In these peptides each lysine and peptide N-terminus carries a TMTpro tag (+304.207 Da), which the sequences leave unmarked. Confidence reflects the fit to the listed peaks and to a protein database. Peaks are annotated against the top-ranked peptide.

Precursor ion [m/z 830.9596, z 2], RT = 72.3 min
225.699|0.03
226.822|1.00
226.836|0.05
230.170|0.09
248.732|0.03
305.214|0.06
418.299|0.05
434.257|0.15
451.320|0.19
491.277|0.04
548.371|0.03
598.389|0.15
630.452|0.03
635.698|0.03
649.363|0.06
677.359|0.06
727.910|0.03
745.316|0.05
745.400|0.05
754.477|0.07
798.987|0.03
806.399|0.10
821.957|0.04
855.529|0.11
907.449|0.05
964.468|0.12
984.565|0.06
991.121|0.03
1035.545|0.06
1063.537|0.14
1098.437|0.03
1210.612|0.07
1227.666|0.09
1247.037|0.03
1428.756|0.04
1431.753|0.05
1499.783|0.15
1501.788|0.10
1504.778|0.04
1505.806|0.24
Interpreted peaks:
mz,ion
451.320,y1+
598.389,y2+
434.257,b1+
1063.537,b7+
964.468,b6+
855.529,y5+
806.399,b4+
1227.666,y8+
754.477,y4+
1210.612,b8+
677.359,b3+
984.565,y6+
305.214,cleaved tag
649.363,a3+
1035.545,a7+
907.449,b5+
491.277,b2+
821.957,precursor-H2O++
Proposed peptide: EGWETGVFK
Reliability: 0.99
Modified residues: only the fixed ones
Calculated monoisotopic mass: 1659.9118 Da
Precursor error: -4.3 ppm
Protein match: Penicillin-binding protein (Bd0141, Q6MRE6)
Residues: 92-100
Organism: Bdellovibrio bacteriovorus
Measured neutral mass: 1659.905 Da
Stretches of unproven order: none

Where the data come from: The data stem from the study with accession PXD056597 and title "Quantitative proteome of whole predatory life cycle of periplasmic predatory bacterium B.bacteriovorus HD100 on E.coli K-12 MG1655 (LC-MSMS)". Species of origin: Bdellovibrio bacteriovorus HD100. The sample: strain: HD100 and K-12 MG1655; material: cell pellet; genotype: wild type; medium: Ca/HEPES buffer. Enzyme: trypsin. Acquisition was done on Orbitrap Fusion Lumos.